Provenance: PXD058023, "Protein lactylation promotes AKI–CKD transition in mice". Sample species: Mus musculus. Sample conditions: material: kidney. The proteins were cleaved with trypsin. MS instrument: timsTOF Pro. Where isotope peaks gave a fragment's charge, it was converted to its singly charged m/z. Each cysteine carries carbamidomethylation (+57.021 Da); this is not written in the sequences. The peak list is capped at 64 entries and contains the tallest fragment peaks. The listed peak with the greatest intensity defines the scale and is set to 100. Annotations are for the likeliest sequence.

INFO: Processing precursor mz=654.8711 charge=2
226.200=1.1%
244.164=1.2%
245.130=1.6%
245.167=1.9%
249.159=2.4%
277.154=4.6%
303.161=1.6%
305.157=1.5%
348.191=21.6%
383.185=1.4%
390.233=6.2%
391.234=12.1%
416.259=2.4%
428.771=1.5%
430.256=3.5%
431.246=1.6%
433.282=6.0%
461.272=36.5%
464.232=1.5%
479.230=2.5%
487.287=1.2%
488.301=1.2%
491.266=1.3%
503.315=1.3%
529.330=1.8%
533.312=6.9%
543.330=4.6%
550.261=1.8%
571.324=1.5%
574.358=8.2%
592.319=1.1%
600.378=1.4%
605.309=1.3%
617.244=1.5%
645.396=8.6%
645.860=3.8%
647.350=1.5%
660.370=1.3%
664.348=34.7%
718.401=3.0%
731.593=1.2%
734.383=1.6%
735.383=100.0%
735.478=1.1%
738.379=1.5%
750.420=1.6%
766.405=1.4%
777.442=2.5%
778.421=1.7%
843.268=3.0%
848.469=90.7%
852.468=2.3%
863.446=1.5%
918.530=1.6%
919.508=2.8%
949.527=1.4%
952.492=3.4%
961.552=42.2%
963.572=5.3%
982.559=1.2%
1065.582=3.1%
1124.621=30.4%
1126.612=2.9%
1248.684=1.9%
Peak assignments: none
Candidates, best first: no reliable match
Measured neutral mass: 1307.728 Da